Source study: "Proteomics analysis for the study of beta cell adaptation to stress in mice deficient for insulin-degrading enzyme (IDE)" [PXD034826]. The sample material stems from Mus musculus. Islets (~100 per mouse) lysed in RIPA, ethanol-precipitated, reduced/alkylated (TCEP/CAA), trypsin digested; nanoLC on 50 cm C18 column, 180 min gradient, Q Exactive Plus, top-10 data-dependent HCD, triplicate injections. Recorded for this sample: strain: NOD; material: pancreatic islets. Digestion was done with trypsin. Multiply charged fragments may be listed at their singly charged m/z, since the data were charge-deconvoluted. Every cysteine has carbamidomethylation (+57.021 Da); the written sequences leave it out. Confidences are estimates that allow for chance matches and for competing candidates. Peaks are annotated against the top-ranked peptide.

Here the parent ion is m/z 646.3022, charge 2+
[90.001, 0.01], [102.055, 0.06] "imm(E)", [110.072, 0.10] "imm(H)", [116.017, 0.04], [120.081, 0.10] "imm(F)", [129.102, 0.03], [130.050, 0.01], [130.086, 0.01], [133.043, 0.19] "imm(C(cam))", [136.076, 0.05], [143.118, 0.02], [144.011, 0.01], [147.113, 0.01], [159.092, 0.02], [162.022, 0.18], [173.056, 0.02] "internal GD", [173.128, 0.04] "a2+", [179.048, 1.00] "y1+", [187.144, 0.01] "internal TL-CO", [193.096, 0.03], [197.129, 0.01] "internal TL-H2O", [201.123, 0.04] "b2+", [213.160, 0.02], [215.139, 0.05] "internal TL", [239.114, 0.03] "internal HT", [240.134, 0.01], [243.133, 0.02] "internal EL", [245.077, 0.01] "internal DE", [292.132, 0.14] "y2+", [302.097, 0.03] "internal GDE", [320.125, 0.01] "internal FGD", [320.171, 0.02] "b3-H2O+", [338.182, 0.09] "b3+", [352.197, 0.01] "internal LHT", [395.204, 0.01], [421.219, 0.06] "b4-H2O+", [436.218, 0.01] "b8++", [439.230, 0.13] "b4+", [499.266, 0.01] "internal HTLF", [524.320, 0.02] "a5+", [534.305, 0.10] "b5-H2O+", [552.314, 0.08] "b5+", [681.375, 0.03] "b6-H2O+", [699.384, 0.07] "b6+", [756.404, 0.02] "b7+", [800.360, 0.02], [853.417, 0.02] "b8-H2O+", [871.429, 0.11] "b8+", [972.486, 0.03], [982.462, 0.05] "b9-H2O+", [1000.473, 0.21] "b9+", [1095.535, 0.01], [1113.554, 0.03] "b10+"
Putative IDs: {"SLHTLFGDELC": "99%"}
Elemental formula: C56H86N14O19S
Mass error: -1.2 ppm
Share of listed intensity explained: 85%
Backbone bonds with an ion: 9 of 10
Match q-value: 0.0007
Source protein: Albumin (ALB, P02769)
Protein positions: 89-99
Species: Bos taurus
Cleavage: one end was not made by the enzyme
Residues the ladder does not order: S1-L2